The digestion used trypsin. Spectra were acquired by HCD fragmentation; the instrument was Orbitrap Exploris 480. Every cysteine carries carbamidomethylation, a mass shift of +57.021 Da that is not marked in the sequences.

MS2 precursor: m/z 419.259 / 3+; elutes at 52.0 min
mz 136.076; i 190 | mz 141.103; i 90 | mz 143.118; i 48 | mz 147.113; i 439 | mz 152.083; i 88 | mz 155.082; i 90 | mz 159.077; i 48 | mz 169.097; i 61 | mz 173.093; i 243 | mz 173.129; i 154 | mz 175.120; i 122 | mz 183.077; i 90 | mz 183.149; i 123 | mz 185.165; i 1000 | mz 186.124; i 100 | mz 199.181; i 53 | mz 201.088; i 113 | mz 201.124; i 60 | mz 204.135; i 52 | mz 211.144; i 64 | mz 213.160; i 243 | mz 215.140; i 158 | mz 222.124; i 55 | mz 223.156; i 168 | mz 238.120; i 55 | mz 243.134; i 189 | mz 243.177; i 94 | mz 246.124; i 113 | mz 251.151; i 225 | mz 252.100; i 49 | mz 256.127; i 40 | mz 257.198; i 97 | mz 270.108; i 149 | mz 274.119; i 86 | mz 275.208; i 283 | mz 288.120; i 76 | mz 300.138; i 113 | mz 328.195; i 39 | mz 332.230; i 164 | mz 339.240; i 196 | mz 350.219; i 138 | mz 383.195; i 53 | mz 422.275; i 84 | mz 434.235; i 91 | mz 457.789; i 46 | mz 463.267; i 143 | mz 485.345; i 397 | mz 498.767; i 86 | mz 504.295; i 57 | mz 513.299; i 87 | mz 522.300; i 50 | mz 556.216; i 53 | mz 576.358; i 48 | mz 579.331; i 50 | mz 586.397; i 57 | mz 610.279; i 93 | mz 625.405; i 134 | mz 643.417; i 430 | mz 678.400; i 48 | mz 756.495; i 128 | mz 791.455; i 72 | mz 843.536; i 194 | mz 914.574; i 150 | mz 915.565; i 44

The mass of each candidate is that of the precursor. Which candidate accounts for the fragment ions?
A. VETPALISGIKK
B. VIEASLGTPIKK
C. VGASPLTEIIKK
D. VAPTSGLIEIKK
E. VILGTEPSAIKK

The answer is B.

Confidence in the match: very high
Fragment ions: 147.113 [y1] | 159.077 [internal AS] | 173.093 [internal EA-CO] | 173.129 [internal SL-CO] | 183.077 [internal EA-H2O] | 183.149 [internal PI-CO] | 185.165 [a2] | 201.088 [internal EA] | 201.124 [internal SL] | 211.144 [internal PI] | 213.160 [b2] | 215.140 [internal IE-CO] | 243.134 [internal IE] | 243.177 [y4 2+] | 257.198 [y2-H2O] | 270.108 [internal EAS-H2O] | 275.208 [y2] | 288.120 [internal EAS] | 339.240 [internal PIK] | 422.275 [y8 2+] | 457.789 [y9 2+] | 485.345 [y4] | 513.299 [y10-H2O 2+] | 522.300 [y10 2+] | 586.397 [y5] | 625.405 [y6-H2O] | 643.417 [y6] | 756.495 [y7] | 843.536 [y8] | 914.574 [y9]